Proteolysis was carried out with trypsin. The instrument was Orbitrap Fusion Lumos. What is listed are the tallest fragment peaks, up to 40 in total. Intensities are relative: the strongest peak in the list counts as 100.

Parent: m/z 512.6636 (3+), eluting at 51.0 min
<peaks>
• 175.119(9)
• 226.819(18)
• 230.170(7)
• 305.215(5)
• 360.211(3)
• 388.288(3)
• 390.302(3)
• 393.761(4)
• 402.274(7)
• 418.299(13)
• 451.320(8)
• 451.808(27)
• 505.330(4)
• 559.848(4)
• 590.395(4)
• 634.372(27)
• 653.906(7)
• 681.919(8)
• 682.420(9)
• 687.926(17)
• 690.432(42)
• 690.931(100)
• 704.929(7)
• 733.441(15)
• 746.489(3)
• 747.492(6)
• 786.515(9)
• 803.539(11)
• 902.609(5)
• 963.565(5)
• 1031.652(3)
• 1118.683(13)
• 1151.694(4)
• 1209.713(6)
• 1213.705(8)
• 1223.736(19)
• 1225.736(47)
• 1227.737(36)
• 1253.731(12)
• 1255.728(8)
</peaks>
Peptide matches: {"(tmtpro)-ISEVPVK(tmtpro)R": 0.99}
Mods: a TMTpro tag on the N-terminus and a TMTpro tag on K7
Theoretical neutral mass: 1534.9692 Da
Share of listed intensity explained: 30%
What each peak is: y1 at 175.12, y4 at 803.54, y4^2 at 402.27, y5 at 902.61, y5^2 at 451.81, y6 at 1031.65, y7 at 1118.68, y7^2 at 559.85, b1 at 418.30, b2 at 505.33, b3 at 634.37, b4 at 733.44, y2-NH3 at 590.40, y4-NH3 at 786.52, y4-NH3^2 at 393.76, a1 at 390.30, tag ion at 305.22